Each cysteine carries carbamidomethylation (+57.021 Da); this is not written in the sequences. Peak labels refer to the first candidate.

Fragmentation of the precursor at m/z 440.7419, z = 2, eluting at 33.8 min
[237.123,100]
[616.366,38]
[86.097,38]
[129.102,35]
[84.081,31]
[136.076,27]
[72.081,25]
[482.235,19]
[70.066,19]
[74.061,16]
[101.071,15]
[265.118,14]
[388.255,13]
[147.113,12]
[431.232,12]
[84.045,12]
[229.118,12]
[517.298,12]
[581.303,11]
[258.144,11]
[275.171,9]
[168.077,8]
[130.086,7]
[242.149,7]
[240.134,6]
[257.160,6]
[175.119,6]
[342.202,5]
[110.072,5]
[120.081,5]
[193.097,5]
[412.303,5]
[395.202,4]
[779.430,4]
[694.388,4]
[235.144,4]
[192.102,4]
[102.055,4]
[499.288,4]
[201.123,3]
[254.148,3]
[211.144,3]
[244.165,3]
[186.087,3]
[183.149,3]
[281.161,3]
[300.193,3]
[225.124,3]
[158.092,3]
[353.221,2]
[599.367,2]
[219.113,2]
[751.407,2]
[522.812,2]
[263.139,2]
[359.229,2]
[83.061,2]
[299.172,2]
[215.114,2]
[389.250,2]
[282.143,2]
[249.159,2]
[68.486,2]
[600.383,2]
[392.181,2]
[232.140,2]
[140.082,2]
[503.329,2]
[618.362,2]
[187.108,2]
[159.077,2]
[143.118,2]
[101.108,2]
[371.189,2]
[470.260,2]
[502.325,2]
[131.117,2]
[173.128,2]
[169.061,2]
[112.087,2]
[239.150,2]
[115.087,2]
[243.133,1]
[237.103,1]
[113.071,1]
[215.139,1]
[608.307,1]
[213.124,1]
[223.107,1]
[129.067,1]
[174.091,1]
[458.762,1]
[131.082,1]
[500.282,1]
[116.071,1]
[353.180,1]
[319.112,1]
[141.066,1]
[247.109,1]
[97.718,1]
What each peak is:
72.081	imm(V)
74.061	a1
84.045	imm(E-H2O)
84.081	imm(K-NH3)
86.097	imm(L/I)
101.071	imm(Q)
101.108	imm(K)
102.055	imm(E)
129.102	y1-H2O
130.086	y1-NH3
136.076	imm(Y)
147.113	y1
201.123	int VE-CO
215.139	int EL-CO
225.124	int EL-H2O
229.118	int VE
235.144	int YV-CO
237.123	a2
242.149	int LQ
243.133	int EL
247.109	b2-H2O
257.160	y2-H2O
258.144	y2-NH3
263.139	int YV
265.118	b2
275.171	y2
342.202	int VEL
353.180	int ELQ-H2O
371.189	int ELQ
388.255	y3
392.181	int YVE
470.260	int VELQ
499.288	y4-H2O
517.298	y4
616.366	y5
779.430	y6
Assignment: TYVELQK - 99%
Mods: none | Formula: C40H65N9O13 | Mass error: -1.1 ppm | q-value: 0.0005 | Organism: Homo sapiens | Observed mass: 879.469 Da | Peptide ends: one end was not made by the enzyme | Order not fixed by the main ion series: none

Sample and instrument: The biological material was derived from Homo sapiens. Sample details: material: healthy skin; clinical group: healthy volunteer. Protein digestion was performed with trypsin. Note that the data were acquired on Q Exactive with HCD fragmentation.